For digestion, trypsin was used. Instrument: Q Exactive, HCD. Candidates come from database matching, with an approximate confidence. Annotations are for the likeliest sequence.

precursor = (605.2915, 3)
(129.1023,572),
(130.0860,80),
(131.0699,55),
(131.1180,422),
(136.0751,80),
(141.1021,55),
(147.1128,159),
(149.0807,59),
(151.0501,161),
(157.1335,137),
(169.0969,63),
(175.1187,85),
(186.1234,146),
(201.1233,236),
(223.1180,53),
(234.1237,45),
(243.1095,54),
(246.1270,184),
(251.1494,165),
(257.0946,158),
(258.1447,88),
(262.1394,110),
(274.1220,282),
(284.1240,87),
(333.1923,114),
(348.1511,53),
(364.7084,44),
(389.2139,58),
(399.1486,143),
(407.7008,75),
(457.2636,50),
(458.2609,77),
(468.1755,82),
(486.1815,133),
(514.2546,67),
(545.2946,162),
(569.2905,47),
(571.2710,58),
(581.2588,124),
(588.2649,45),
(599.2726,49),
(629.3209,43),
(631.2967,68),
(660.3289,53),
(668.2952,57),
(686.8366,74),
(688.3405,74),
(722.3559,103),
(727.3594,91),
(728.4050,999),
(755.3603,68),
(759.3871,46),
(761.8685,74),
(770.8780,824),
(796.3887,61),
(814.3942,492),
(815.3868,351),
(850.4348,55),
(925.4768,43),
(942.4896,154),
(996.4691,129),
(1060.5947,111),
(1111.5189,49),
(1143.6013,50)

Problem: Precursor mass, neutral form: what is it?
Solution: That works out to 1812.853 Da: (m/z − 1.00728) × 3.

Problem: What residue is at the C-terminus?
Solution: Lysine, i.e. K.

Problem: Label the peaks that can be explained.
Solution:
y1 147.1128
y2 262.1394
y4 458.2609
y5 545.2946
y8 814.3942
y8++ 407.7008
y9 942.4896
y12++ 629.3209
y13++ 686.8366
y14++ 722.3559
y15++ 770.8780
y15+++ 514.2546
b2 274.1220
y1-H2O 129.1023
y1-NH3 130.0860
y8-H2O 796.3887
y15-H2O++ 761.8685
a2 246.1270
internal-PAD 284.1240
internal-PADD 399.1486
internal-PADDS 486.1815

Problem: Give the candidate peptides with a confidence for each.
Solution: LC(+57.02)PADDSIKPGDSPVDK (0.99)